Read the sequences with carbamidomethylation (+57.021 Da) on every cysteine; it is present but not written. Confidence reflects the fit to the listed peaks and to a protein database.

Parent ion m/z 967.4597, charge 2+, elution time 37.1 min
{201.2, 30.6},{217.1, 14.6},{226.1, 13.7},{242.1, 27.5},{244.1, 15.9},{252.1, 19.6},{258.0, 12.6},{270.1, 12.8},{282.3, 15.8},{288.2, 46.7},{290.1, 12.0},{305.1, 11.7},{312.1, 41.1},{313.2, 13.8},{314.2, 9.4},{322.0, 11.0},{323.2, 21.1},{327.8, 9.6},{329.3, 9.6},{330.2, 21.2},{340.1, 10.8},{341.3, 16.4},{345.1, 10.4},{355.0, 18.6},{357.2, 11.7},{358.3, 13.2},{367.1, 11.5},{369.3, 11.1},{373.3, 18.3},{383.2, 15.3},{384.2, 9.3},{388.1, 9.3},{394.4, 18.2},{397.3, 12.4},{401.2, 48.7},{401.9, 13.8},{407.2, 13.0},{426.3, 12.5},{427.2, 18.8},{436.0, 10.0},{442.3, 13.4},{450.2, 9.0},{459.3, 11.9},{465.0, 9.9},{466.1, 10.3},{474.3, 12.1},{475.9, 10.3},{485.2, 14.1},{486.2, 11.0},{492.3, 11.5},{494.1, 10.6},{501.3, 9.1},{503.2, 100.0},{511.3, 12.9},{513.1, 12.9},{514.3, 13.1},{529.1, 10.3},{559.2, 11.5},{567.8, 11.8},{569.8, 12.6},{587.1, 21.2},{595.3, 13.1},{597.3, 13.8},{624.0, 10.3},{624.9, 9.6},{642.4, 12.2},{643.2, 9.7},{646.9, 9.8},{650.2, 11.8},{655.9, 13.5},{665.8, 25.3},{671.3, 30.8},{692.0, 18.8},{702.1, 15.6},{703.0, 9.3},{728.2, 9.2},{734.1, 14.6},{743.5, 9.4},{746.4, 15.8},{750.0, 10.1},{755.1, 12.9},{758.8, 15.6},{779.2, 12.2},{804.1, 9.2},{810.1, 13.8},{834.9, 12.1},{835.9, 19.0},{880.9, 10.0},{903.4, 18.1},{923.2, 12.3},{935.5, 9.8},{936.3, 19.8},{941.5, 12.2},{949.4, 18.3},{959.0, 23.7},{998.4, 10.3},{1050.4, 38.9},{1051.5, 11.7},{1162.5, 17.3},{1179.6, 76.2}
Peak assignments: y2 290.1; y3 427.2; y4 587.1; y5 734.1; y7 936.3; y8 1050.4; y9 1179.6; b2 201.2; b3 330.2; b4 401.2; b5 514.3; b6 642.4; b9 998.4; b3-H2O 312.1; b4-H2O 383.2; a4 373.3; y8+i 1051.5
Matches:
1. LSEALQLENTTFCHDR - 0.99
Mods: only the fixed ones
Molecular formula: C81H128N24O29S
Calculated monoisotopic mass: 1932.9000 Da
Mass error: +2.5 ppm
Explained intensity: 26%
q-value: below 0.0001
Measured neutral mass: 1932.905 Da

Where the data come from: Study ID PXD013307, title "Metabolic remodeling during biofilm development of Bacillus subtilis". The sample originates from Bacillus subtilis subsp. subtilis NCIB 3610 = ATCC 6051 = DSM 10. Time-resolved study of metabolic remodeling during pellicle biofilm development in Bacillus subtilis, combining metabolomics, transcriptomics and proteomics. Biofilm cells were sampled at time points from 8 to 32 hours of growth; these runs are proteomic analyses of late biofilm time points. Recorded for this sample: strain: NCIB 3610; material: pellicle biofilm cells; time: 28 h. The peptides come from proteins digested with trypsin. Frag. method: HCD. Fragment masses are of low resolution, good to about 0.5 m/z.